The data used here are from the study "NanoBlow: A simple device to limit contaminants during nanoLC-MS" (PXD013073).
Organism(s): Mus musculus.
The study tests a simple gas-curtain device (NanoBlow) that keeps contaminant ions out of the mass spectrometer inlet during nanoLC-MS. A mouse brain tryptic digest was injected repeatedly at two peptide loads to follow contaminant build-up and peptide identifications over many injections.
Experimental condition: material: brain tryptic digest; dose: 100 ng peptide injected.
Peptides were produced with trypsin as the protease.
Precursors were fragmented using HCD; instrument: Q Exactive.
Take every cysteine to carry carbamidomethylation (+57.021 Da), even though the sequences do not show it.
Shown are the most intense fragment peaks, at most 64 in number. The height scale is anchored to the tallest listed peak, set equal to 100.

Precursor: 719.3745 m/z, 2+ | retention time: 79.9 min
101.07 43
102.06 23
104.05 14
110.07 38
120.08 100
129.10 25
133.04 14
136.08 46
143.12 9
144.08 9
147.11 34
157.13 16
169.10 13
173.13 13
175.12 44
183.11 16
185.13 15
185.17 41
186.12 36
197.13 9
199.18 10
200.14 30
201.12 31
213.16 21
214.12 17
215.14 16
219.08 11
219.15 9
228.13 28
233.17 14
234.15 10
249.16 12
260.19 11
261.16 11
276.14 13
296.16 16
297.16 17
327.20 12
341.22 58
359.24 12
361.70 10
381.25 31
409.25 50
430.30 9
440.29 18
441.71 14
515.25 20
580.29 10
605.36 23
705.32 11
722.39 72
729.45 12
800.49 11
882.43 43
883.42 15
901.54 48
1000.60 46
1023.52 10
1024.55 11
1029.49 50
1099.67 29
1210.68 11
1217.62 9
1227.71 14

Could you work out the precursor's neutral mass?
Result 1436.734 Da; calc: (m/z − 1.00728) × 2.

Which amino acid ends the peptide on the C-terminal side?
Residue: arginine (R).

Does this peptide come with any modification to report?
Yes. Modification entry: cyclisation to pyroglutamate on the N-terminus.

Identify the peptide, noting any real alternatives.
[-17.0265]-QLAIFCPHEALR [0.99]

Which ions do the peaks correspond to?
101.07  imm(Q)
102.06  imm(E)
110.07  imm(H)
120.08  imm(F)
133.04  imm(C(cam))
175.12  y1
197.13  a2
296.16  b3
359.24  y3
361.70  y6 2+
409.25  b4
441.71  y7 2+
515.25  y8 2+
722.39  y6
882.43  y7
1029.49  y8

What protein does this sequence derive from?
Exopolyphosphatase PRUNE1 (Prune1, Q8BIW1), residues 298 to 309.